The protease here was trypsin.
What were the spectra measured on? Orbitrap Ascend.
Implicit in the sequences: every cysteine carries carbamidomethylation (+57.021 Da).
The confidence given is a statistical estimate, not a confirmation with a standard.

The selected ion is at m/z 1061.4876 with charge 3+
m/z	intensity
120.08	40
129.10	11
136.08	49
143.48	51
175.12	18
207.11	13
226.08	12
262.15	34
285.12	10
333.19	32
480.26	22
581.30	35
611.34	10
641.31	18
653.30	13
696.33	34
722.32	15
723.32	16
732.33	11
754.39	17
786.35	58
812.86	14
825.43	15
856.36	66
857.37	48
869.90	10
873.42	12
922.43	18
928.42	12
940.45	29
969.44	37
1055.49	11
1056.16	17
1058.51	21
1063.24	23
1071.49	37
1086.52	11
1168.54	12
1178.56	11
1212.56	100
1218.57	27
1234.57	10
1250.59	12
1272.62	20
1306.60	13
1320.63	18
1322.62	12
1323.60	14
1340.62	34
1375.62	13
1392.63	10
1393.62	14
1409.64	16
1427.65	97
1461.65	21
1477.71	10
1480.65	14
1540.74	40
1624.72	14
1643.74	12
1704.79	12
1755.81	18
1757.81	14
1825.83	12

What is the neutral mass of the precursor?
3181.441 Da, the result of (m/z minus 1.00728) times 3.

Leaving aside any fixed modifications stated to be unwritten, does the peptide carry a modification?
No, there is none to report.

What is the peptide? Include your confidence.
MSTLHALADMFSSSYLSQSLCDTFASRR 90%

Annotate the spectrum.
175.12,y1
1212.56,y10
1340.62,y11
1427.65,y12
1540.74,y13
1375.62,y24++
641.31,b6
754.39,b7
825.43,b8
940.45,b9
1071.49,b10
1218.57,b11
653.30,b12++
1392.63,b13
1755.81,b16
1322.62,y11-H2O
1323.60,y11-NH3
1409.64,y12-H2O
922.43,b9-H2O
1461.65,b14-H2O
1624.72,b15-H2O
812.86,b15-H2O++
1055.49,precursor-H2O+++
120.08,Imm-F
136.08,Imm-Y
1393.62,b13 isotope

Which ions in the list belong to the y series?
y1, y10, y11, y12, y13 and y24.

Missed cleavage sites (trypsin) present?
1 (after R27).

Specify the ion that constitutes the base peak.
Assignment for m/z 1212.56: y10, i.e. the last 10 residues (SLCDTFASRR), charge 1+.

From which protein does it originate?
Condensin complex subunit 1 (dpy-28, Q9U2M1), residues 396 to 423.